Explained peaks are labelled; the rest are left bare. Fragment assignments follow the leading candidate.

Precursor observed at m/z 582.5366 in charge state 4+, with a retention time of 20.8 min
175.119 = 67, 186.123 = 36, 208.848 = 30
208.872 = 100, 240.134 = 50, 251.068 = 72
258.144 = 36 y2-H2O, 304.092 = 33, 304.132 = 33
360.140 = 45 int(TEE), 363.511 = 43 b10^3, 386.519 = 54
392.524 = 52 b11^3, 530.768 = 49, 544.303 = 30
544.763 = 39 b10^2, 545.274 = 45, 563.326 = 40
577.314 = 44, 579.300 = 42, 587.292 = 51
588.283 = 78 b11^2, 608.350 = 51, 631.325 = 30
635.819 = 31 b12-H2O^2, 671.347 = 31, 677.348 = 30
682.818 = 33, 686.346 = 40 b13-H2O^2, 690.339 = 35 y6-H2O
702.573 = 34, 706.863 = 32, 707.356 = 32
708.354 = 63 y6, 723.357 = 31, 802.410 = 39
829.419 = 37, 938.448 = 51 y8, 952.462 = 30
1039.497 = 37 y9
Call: TARVDHEAAHSLTTEEGFVEK
Match confidence: fairly high, 90%
Calculated mass: 2326.1190 Da
Backbone bonds with an ion: 5 of 20
Residues whose order the peaks leave open: T1-H10, T14-E15, E16-K21

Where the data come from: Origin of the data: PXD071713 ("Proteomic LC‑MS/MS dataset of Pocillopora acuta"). Source organism: Pocillopora acuta. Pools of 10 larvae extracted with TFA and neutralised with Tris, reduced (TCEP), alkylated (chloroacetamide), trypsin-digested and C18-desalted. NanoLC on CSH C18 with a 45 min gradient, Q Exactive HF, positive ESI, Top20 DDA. The digest was prepared with trypsin. MS instrument: Q Exactive HF | fragmentation: HCD.